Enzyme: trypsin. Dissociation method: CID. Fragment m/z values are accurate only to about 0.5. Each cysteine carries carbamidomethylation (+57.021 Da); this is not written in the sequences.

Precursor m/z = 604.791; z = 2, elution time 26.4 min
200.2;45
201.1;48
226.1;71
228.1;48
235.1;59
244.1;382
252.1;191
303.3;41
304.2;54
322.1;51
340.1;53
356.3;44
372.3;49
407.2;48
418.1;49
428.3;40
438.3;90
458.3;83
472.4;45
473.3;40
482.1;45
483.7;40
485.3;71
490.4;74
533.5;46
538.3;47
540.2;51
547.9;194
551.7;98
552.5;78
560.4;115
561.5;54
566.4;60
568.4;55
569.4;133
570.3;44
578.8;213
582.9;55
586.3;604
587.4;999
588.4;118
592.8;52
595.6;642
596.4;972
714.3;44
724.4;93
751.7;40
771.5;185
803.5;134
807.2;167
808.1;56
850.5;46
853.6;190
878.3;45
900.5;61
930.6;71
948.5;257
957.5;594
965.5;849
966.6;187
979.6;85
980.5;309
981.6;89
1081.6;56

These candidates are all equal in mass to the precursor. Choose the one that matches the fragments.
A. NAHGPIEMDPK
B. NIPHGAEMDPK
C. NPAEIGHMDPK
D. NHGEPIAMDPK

D, namely NHGEPIAMDPK.

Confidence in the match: confident, 99%
Labelled peaks:
mz,ion
226.1,y(2)-H2O
235.1,b(2)-NH3
244.1,y(2)
252.1,b(2)
438.3,b(4)
472.4,y(4)-H2O
490.4,y(4)
547.9,y(10)++
595.6,precursor-H2O++
771.5,y(7)
850.5,b(8)
900.5,y(8)
948.5,b(9)-NH3
957.5,y(9)
965.5,b(9)
966.6,b(9) M+1